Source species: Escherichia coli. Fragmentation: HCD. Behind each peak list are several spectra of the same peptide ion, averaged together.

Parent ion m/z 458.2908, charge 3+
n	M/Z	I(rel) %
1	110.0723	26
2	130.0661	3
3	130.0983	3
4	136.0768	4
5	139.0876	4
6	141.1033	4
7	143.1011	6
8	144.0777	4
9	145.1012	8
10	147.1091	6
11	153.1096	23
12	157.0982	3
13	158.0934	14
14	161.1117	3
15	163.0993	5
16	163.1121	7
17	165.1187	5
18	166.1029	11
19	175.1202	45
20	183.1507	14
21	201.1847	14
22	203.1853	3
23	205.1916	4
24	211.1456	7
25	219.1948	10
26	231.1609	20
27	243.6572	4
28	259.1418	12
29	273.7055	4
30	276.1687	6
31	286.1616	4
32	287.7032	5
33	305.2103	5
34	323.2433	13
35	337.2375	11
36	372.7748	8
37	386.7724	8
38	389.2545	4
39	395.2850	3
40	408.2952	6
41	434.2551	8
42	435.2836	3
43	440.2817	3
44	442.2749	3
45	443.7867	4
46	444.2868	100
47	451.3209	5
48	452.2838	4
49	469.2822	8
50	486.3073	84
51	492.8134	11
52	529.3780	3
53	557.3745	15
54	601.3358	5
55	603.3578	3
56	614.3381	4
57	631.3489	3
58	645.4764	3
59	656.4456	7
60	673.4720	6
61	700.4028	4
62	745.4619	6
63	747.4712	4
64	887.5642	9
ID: (+304.21)-RLVVDPITR [0.99]
Monoisotopic mass: 1371.8505 Da
Matched intensity: 63%
Protein's organism: Escherichia coli
Residues whose order the peaks leave open: none
Interpreted peaks:
158.0934 → y1-NH3
175.1202 → y1
183.1507 → int(PI-CO)
211.1456 → int(PI)
231.1609 → b1++
243.6572 → y4++
259.1418 → y2-NH3
276.1687 → y2
287.7032 → b2++
305.2103 → intact tag
337.2375 → b3++
386.7724 → b4++
389.2545 → y3
435.2836 → b5-H2O++
444.2868 → b5++
452.2838 → p-H2O+++
469.2822 → y4-NH3
486.3073 → y4
492.8134 → b6++
557.3745 → b2-NH3
601.3358 → y5
645.4764 → a3
656.4456 → b3-NH3
673.4720 → b3
700.4028 → y6
887.5642 → b5